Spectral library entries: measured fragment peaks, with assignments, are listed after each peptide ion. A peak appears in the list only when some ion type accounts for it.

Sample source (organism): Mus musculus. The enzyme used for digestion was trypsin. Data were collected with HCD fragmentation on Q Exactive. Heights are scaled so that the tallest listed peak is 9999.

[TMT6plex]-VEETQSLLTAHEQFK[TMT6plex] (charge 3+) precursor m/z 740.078
102.056 / 240 (imm. E),
110.072 / 9999 (imm. H),
120.081 / 291 (imm. F),
173.129 / 244 (internal SL-28),
181.109 / 305 (internal AH-28),
197.129 / 503 (internal LT-18),
201.124 / 216 (internal SL),
209.104 / 1043 (internal AH),
215.140 / 562 (internal LT),
230.114 / 221 (internal TQ),
230.171 / 7582 (tag ion),
239.114 / 1411 (internal HE-28),
249.098 / 640 (internal HE-18),
258.108 / 236 (internal EQ),
267.109 / 897 (internal HE),
301.244 / 862 (a1),
310.151 / 238 (internal TAH),
329.239 / 983 (b1),
338.147 / 252 (internal AHE),
376.276 / 4655 (y1),
458.282 / 1601 (b2),
459.256 / 889 (y5^2),
523.346 / 2981 (y2),
559.331 / 546 (a3),
587.326 / 1887 (b3),
633.393 / 565 (y3-18),
634.376 / 1302 (y3-17),
651.403 / 2254 (y3),
670.361 / 685 (b4-18),
688.374 / 1301 (b4),
762.440 / 375 (y4-18),
816.430 / 1187 (b5),
885.451 / 2693 (b6-18),
903.462 / 3310 (b6),
917.508 / 1367 (y5),
988.543 / 1306 (y6),
998.540 / 953 (b7-18),
1016.549 / 1047 (b7),
1089.588 / 229 (y7),
1090.593 / 261 (y7 isotope),
1129.631 / 617 (b8),
1130.634 / 781 (b8 isotope),
1212.666 / 241 (b9-18)
Reliability: firm, 99%

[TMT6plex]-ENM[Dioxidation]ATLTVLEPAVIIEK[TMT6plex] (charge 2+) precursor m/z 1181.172
141.102 / 939 (internal PA-28),
169.097 / 2602 (internal PA),
185.165 / 432 (internal VL-28),
197.128 / 272 (internal TL-18),
201.123 / 239 (internal TV),
213.160 / 420 (internal VL),
215.139 / 244 (internal TL),
230.170 / 9999 (tag ion),
243.134 / 413 (internal LE),
268.166 / 1941 (internal PAV),
278.081 / 343 (internal NM[Dioxidation]),
331.218 / 1273 (a1),
359.213 / 2468 (b1),
359.249 / 245 (y1-17),
376.276 / 7372 (y1),
381.250 / 1131 (internal PAVI),
445.262 / 503 (a2),
473.256 / 2214 (b2),
487.308 / 788 (y2-18),
494.335 / 257 (internal PAVII),
505.319 / 4931 (y2),
608.291 / 967 (a3),
618.403 / 4111 (y3),
623.377 / 381 (internal PAVIIE),
636.286 / 3437 (b3),
679.328 / 1754 (a4),
707.323 / 2695 (b4),
731.487 / 2329 (y4),
780.376 / 1374 (a5),
790.360 / 1033 (b5-18),
808.371 / 4050 (b5),
830.556 / 686 (y5),
893.461 / 839 (a6),
901.592 / 275 (y6),
903.446 / 647 (b6-18),
921.454 / 3254 (b6),
980.630 / 230 (y7-18),
994.507 / 475 (a7),
998.646 / 4487 (y7),
1004.493 / 2751 (b7-18),
1022.503 / 3042 (b7),
1093.573 / 342 (a8),
1103.560 / 1772 (b8-18),
1109.675 / 280 (y8-18),
1121.574 / 1593 (b8),
1127.690 / 664 (y8),
1172.657 / 339 (p-17^2),
1234.658 / 1385 (b9),
1240.773 / 745 (y9),
1339.839 / 393 (y10),
1363.697 / 2198 (b10),
1440.889 / 406 (y11)
Reliability: good, 90%